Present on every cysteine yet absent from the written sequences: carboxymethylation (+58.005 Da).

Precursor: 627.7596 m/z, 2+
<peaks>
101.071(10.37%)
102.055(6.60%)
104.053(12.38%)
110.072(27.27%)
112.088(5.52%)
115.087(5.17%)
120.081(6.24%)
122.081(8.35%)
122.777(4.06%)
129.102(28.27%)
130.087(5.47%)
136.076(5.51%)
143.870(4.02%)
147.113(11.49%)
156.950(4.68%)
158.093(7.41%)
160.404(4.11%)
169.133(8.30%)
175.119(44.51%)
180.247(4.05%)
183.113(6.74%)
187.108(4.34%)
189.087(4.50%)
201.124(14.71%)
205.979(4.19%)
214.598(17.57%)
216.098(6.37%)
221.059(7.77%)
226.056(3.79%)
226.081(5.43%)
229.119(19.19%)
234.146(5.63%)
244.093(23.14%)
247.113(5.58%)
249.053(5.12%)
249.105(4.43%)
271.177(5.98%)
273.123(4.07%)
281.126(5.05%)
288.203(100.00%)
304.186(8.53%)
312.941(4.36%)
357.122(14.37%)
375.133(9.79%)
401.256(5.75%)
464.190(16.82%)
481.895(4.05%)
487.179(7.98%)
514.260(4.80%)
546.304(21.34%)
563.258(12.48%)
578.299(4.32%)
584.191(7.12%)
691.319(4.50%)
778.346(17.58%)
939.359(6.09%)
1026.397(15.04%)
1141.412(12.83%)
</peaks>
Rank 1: IDSCSQVCQR - 99%
Mods: only the fixed ones
Chemical formula: C47H79N15O21S2
Monoisotopic mass: 1253.5016 Da
Mass error: +2.4 ppm
Protein: Microtubule-associated protein (MAP4, A0A2R8MVB5)
Observed mass: 1253.505 Da
Order not fixed by the main ion series: C8-Q9
Matched peaks:
<peaks>
101.071(10.37%) imm. Q
102.055(6.60%) n/a
104.053(12.38%) n/a
110.072(27.27%) n/a
112.088(5.52%) imm. R-NH3
115.087(5.17%) n/a
120.081(6.24%) n/a
122.081(8.35%) n/a
122.777(4.06%) n/a
129.102(28.27%) n/a
130.087(5.47%) n/a
136.076(5.51%) n/a
143.870(4.02%) n/a
147.113(11.49%) n/a
156.950(4.68%) n/a
158.093(7.41%) y(1)-NH3
160.404(4.11%) n/a
169.133(8.30%) n/a
175.119(44.51%) y(1)
180.247(4.05%) n/a
183.113(6.74%) n/a
187.108(4.34%) n/a
189.087(4.50%) n/a
201.124(14.71%) a(2)
205.979(4.19%) n/a
214.598(17.57%) n/a
216.098(6.37%) n/a
221.059(7.77%) n/a
226.056(3.79%) n/a
226.081(5.43%) n/a
229.119(19.19%) b(2)
234.146(5.63%) n/a
244.093(23.14%) n/a
247.113(5.58%) n/a
249.053(5.12%) n/a
249.105(4.43%) n/a
271.177(5.98%) n/a
273.123(4.07%) n/a
281.126(5.05%) n/a
288.203(100.00%) n/a
304.186(8.53%) n/a
312.941(4.36%) n/a
357.122(14.37%) n/a
375.133(9.79%) n/a
401.256(5.75%) n/a
464.190(16.82%) y(3)
481.895(4.05%) n/a
487.179(7.98%) n/a
514.260(4.80%) n/a
546.304(21.34%) n/a
563.258(12.48%) y(4)
578.299(4.32%) n/a
584.191(7.12%) n/a
691.319(4.50%) y(5)
778.346(17.58%) y(6)
939.359(6.09%) y(7)
1026.397(15.04%) y(8)
1141.412(12.83%) y(9)
</peaks>

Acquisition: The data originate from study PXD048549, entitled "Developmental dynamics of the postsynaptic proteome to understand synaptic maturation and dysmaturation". The study's record names Callithrix jacchus and Mus musculus. Experimental condition: health: normal; time: adult; extract: postsynaptic density fraction. Protein cleavage by trypsin. Instrument and fragmentation method: Q Exactive HF-X, HCD.